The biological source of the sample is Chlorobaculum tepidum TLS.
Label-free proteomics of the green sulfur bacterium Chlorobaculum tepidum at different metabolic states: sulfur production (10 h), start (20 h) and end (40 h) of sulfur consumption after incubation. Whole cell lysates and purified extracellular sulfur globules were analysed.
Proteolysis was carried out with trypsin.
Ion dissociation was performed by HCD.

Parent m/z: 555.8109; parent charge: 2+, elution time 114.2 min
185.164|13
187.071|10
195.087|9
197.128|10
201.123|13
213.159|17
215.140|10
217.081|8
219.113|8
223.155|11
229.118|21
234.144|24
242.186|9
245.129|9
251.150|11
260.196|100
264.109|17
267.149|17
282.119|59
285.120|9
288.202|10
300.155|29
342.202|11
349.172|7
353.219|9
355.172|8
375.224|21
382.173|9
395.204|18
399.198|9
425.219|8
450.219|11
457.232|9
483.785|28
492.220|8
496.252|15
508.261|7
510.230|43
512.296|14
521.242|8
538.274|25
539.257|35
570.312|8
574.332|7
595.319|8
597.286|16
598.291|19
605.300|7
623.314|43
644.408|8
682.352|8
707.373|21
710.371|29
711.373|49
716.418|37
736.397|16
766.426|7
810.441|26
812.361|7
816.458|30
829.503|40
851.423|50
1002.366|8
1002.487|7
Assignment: SGHLDLIDLK 99%
PTMs: none
Theoretical neutral mass: 1109.6081 Da
Matched intensity: 51%
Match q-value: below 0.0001
Protein: Transcriptional regulator, AsnC family (CT1412, Q8KCK3)
Residues: 2-11
Organism: Chlorobaculum tepidum
Neutral mass: 1109.607 Da
Residues whose order the peaks leave open: L9-K10
Explained peaks:
185.164|13 = ?
187.071|10 = ?
195.087|9 = internal GH
197.128|10 = ?
201.123|13 = internal LD-28
213.159|17 = ?
215.140|10 = ?
217.081|8 = ?
219.113|8 = ?
223.155|11 = internal HL-28
229.118|21 = internal LD
234.144|24 = ?
242.186|9 = y2-18
245.129|9 = ?
251.150|11 = internal HL
260.196|100 = y2
264.109|17 = b3-18
267.149|17 = ?
282.119|59 = b3
285.120|9 = ?
288.202|10 = ?
300.155|29 = ?
342.202|11 = internal LDL
349.172|7 = ?
353.219|9 = ?
355.172|8 = ?
375.224|21 = y3
382.173|9 = ?
395.204|18 = b4
399.198|9 = ?
425.219|8 = ?
450.219|11 = ?
457.232|9 = internal DLID
483.785|28 = y8(2+)
492.220|8 = b5-18
496.252|15 = ?
508.261|7 = ?
510.230|43 = b5
512.296|14 = y9(2+)
521.242|8 = ?
538.274|25 = ?
539.257|35 = ?
570.312|8 = ?
574.332|7 = ?
595.319|8 = a6
597.286|16 = ?
598.291|19 = ?
605.300|7 = b6-18
623.314|43 = b6
644.408|8 = ?
682.352|8 = ?
707.373|21 = ?
710.371|29 = ?
711.373|49 = ?
716.418|37 = y6
736.397|16 = b7
766.426|7 = ?
810.441|26 = ?
812.361|7 = ?
816.458|30 = ?
829.503|40 = y7
851.423|50 = b8
1002.366|8 = ?
1002.487|7 = ?
Probably mixed in: ADLVLFTDSK (2+), giving b2 187.071, y2 234.144, b3 300.155, y3 349.172, y4 450.219, y5 597.286, y6 710.371